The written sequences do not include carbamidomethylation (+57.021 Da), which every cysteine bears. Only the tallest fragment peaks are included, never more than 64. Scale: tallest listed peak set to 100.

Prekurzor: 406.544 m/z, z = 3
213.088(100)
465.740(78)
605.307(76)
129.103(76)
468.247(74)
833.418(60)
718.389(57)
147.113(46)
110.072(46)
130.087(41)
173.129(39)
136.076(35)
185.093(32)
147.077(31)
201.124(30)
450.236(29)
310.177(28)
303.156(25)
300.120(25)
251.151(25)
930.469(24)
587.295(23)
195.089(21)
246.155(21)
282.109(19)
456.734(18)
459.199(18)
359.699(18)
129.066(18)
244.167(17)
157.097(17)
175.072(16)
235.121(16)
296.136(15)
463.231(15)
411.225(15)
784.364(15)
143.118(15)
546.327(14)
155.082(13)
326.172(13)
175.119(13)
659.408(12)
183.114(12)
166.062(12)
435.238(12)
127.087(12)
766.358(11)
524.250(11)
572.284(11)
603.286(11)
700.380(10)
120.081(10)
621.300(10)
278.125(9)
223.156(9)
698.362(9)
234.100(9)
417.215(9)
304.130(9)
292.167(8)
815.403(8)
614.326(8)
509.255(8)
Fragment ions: 147.11 y1, 310.18 y2, 411.23 y3, 468.25 y4, 605.31 y5, 303.16 y5 2+, 718.39 y6, 359.70 y6 2+, 833.42 y7, 417.22 y7 2+, 930.47 y8, 465.74 y8 2+, 509.26 y9 2+, 201.12 b2, 129.10 y1-H2O, 130.09 y1-NH3, 292.17 y2-H2O, 147.08 y2-NH3 2+, 450.24 y4-H2O, 587.30 y5-H2O, 700.38 y6-H2O, 815.40 y7-H2O, 456.73 y8-H2O 2+, 183.11 b2-H2O, 173.13 a2, 157.10 SP-CO internal, 175.07 SS internal, 185.09 SP internal, 195.09 HG internal, 213.09 PD internal, 223.16 IH-CO internal, 251.15 IH internal, 278.13 HGT-H2O internal, 282.11 SPD-H2O internal, 296.14 HGT internal, 300.12 SPD internal, 326.17 PDI internal, 459.20 HGTY internal, 463.23 PDIH internal, 621.30 PDIHGT internal, 110.07 imm(H), 136.08 imm(Y)
Suggested sequence: ISSPDIHGTYK, confident
Calculated monoisotopic mass: 1216.6088 Da
Backbone bonds with an ion: 9 of 10
Protein's organism: Homo sapiens
Neutral mass: 1216.610 Da

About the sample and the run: Source organism: Homo sapiens. Frag. method: HCD.